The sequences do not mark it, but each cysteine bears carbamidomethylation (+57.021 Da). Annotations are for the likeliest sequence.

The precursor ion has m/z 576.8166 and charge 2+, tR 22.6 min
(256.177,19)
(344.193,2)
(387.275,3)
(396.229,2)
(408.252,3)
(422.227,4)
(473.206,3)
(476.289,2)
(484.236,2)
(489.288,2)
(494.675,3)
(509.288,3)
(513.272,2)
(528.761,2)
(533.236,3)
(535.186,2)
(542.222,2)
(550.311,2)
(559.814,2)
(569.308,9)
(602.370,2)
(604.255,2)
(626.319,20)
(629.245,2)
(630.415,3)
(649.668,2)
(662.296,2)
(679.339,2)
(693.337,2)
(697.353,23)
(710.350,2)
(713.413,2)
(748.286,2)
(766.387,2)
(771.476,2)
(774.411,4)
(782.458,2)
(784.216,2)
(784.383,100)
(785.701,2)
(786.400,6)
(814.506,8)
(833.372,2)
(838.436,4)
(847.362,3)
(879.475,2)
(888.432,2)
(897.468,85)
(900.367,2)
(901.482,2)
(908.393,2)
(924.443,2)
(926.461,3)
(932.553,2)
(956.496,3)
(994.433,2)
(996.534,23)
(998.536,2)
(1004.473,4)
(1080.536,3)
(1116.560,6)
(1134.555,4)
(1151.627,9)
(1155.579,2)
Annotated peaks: 422.227 is y4 | 626.319 is y6 | 697.353 is y7 | 784.383 is y8 | 897.468 is y9 | 996.534 is y10 | 679.339 is y7-H2O | 766.387 is y8-H2O | 901.482 is b10-H2O
Interpretation: GVVLSAGFSTSK (0.99)
Modified residues: none | Molecular formula: C51H85N13O17 | Precursor mass error: +0.0 ppm | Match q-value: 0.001

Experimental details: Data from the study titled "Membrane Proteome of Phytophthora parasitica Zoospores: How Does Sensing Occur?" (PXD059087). The sample originates from Phytophthora nicotianae. The enzyme used for digestion was trypsin. Mass spectrometer: timsTOF Pro.